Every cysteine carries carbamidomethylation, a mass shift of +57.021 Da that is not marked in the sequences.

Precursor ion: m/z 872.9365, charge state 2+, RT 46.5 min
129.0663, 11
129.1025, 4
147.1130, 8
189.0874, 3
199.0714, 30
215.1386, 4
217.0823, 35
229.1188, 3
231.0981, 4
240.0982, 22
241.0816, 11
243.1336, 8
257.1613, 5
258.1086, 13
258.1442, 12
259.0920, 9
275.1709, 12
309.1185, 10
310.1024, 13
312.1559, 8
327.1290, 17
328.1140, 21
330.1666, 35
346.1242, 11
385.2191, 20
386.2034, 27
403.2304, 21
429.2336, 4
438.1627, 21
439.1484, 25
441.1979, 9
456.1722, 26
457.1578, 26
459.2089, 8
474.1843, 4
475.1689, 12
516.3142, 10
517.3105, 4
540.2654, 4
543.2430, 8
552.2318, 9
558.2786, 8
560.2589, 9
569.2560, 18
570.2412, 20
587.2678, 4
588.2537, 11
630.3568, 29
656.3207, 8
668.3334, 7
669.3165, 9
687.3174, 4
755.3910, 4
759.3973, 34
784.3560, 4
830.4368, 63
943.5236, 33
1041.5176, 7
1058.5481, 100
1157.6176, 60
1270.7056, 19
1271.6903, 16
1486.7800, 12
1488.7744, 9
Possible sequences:
  EQ[+0.9840]SELVDLAENIQQK [50%]
  EQSELVDLAENIQQK as its M+1 isotope [45%]
The 1 Da shift has two readings: isotope or deamidation.
Organism: Homo sapiens
Peaks accounted for for the first candidate:
1058.5481,y9
830.4368,y7
1157.6176,y10
217.0823,internal Q[+0.9840]S
330.1666,internal SEL
759.3973,y6
943.5236,y8
199.0714,internal Q[+0.9840]S-H2O
630.3568,y5
386.2034,y3-NH3
457.1578,b4-H2O
403.2304,y3
328.1140,b3-H2O
385.2191,y3-H2O
570.2412,b5-H2O
1270.7056,y11
258.1442,y2-NH3
475.1689,b4
1486.7800,y13
275.1709,y2
588.2537,b5
241.0816,b2-H2O
346.1242,b3
516.3142,y4
259.0920,b2
669.3165,b6-H2O
560.2589,a5
459.2089,internal Q[+0.9840]SEL
147.1130,y1
243.1336,internal EL
312.1559,internal SEL-H2O
1041.5176,y9-NH3
257.1613,y2-H2O
429.2336,internal SELV
129.1025,y1-H2O
231.0981,a2
215.1386,internal EL-CO
687.3174,b6
229.1188,internal DL
189.0874,internal Q[+0.9840]S-CO

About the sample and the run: The biological material was derived from Homo sapiens. Enzymatic digestion was performed using trypsin. MS2 fragmentation method: HCD.